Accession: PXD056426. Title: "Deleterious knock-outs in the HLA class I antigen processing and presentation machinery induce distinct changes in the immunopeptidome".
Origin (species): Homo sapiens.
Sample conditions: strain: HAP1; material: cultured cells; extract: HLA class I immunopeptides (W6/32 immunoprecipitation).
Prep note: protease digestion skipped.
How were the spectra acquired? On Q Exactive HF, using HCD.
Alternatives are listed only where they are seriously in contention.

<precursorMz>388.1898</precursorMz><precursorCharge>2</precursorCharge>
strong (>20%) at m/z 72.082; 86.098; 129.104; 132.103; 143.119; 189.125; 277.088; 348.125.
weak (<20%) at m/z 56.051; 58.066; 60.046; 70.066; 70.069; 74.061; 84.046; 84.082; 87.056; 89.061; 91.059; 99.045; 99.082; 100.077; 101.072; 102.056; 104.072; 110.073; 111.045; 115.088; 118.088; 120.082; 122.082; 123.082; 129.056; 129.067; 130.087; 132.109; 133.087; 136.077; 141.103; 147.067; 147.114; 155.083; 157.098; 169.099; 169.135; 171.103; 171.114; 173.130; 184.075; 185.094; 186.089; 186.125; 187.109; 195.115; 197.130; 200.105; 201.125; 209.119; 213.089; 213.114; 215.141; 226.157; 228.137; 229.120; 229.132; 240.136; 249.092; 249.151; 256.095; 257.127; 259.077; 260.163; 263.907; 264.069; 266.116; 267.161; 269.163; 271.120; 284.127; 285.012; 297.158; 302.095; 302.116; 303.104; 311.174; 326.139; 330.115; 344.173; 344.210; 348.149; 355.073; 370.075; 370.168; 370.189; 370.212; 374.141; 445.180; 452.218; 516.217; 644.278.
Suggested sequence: M(+15.99)EAPAAGL (99%)
Chemical formula: C32H54N8O12S | Calculated mass: 774.3582 Da | Precursor mass error: +8.8 ppm | Intensity explained: 58% | Bond coverage: 6 of 7 | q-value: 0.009 | Protein: Dolichyl-diphosphooligosaccharide--protein glycosyltransferase subunit 1 (RPN1, P04843) | Measured neutral mass: 774.365 Da | Stretches of unproven order: M1-E2
Fragment ions: immonium L/I = 86.098, y1 = 132.103, y2 = 189.125, b3 = 348.125, b2 = 277.088, immonium P = 70.066, internal AG = 129.067, y3 = 260.163, b5 = 516.217, internal AAG = 200.105, internal APA = 240.136, internal AP = 169.099, y2-H2O = 171.114, immonium E-H2O = 84.046, internal AG-CO = 101.072, internal PAAG = 297.158, internal AP-CO = 141.103, b3-H2O = 330.115, immonium E = 102.056, b3-CH4SO = 284.127, b2-H2O = 259.077, b4 = 445.180, b5-CH4SO = 452.218, b7 = 644.278, internal APAA = 311.174, b2-CH4SO = 213.089, a2 = 249.092